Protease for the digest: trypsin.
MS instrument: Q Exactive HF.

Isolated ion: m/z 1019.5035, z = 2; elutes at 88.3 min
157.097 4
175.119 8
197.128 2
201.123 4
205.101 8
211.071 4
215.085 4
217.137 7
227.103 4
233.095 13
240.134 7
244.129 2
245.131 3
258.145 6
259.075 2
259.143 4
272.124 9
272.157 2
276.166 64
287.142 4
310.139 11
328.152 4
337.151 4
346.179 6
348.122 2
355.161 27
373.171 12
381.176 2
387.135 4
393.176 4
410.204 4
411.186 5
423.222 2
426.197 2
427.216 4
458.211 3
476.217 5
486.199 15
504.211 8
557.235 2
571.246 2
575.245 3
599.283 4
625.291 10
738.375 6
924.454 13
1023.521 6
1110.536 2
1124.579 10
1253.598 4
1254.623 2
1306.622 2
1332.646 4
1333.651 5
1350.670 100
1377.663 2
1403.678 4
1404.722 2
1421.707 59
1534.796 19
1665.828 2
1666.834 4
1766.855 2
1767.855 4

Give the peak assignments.
157.097 [int(GV)] | 175.119 [y1] | 201.123 [int(VT)] | 205.101 [int(TM-CO)] | 215.085 [int(TM-H2O)] | 217.137 [int(MI-CO)] | 227.103 [int(PE)] | 233.095 [int(TM)] | 240.134 [int(GVT-H2O)] | 244.129 [a3] | 245.131 [int(MI)] | 258.145 [int(GVT)] | 259.143 [y2-NH3] | 272.124 [b3] | 276.166 [y2] | 310.139 [int(PET-H2O)] | 328.152 [int(PET)] | 346.179 [int(TMI)] | 355.161 [b4-H2O] | 373.171 [b4] | 427.216 [int(PETV)] | 476.217 [a5] | 486.199 [b5-H2O] | 504.211 [b5] | 599.283 [b6-H2O] | 625.291 [y5] | 738.375 [y6] | 924.454 [y7] | 1023.521 [y8] | 1124.579 [y9] | 1253.598 [y10] | 1332.646 [y11-H2O] | 1333.651 [y11-NH3] | 1350.670 [y11] | 1403.678 [y12-H2O] | 1421.707 [y12] | 1534.796 [y13] | 1665.828 [y14] | 1766.855 [y15] | 1767.855 [y15+i]

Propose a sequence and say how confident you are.
1. DGVTMIAPETVWLSFDTR - near certain